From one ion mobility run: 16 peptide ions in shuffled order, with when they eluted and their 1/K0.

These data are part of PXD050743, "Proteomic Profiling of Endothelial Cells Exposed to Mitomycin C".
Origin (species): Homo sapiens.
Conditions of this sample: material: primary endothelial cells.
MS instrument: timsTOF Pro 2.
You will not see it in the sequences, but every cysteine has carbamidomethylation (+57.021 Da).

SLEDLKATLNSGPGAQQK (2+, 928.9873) RT 26.6 min; 1/K0 = 1.157
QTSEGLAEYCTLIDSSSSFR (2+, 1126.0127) RT 47.9 min; 1/K0 = 1.238
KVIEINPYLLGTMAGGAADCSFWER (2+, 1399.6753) RT 58.6 min; 1/K0 = 1.413
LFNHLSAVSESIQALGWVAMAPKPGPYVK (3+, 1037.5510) RT 60.0 min; 1/K0 = 1.259
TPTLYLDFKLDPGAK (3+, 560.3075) RT 48.5 min; 1/K0 = 0.913
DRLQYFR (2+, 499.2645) RT 16.4 min; 1/K0 = 0.859
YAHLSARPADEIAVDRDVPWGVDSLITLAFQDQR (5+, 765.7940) RT 60.4 min; 1/K0 = 1.053
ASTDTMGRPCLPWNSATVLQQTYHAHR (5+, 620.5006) RT 38.7 min; 1/K0 = 0.893
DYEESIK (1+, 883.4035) RT 28.7 min; 1/K0 = 1.149
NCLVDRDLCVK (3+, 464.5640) RT 19.5 min; 1/K0 = 0.776
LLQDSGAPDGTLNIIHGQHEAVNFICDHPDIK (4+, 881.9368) RT 45.0 min; 1/K0 = 1.099
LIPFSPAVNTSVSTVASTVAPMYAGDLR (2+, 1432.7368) RT 60.8 min; 1/K0 = 1.413
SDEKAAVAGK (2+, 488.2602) RT 5.5 min; 1/K0 = 0.834
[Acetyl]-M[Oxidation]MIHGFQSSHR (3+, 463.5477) RT 20.3 min; 1/K0 = 0.750
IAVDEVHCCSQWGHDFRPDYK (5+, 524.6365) RT 26.5 min; 1/K0 = 0.854
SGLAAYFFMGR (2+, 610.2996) RT 53.0 min; 1/K0 = 0.950